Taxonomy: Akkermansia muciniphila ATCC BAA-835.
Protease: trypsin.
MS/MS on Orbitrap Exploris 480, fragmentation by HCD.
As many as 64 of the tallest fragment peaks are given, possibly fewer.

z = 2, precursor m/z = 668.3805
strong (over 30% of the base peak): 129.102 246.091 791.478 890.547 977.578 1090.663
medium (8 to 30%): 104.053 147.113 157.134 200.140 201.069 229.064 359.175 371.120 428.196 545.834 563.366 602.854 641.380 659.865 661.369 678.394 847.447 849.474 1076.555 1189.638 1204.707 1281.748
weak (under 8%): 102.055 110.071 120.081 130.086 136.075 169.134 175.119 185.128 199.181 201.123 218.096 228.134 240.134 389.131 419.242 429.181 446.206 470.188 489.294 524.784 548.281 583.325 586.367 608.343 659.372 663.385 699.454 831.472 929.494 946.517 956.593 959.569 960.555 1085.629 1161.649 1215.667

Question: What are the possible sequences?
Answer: MNISVLDRFLK (confident)

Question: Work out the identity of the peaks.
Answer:
  104.053 Imm-M
  120.081 Imm-F
  129.102 y1-H2O
  130.086 y1-NH3
  147.113 y1
  200.140 NI-CO internal
  201.123 IS internal
  218.096 a2
  228.134 NI internal
  229.064 b2-NH3
  246.091 b2
  359.175 b3
  428.196 b4-H2O
  429.181 b4-NH3
  446.206 b4
  489.294 y8++
  545.834 y9++
  563.366 y4
  602.854 y10++
  659.372 p-H2O++
  659.865 p-NH3++
  661.369 y5-NH3
  678.394 y5
  791.478 y6
  890.547 y7
  929.494 b8
  959.569 y8-H2O
  960.555 y8-NH3
  977.578 y8
  1076.555 b9
  1090.663 y9
  1161.649 a10
  1189.638 b10
  1204.707 y10
Further peaks fit a co-eluting peptide: DGDTVWIEPFR, charge 2, m/z 667.82; its peaks: y1 175.119, b4 389.131, y3 419.242, y4 548.281, y6 847.447, y7 946.517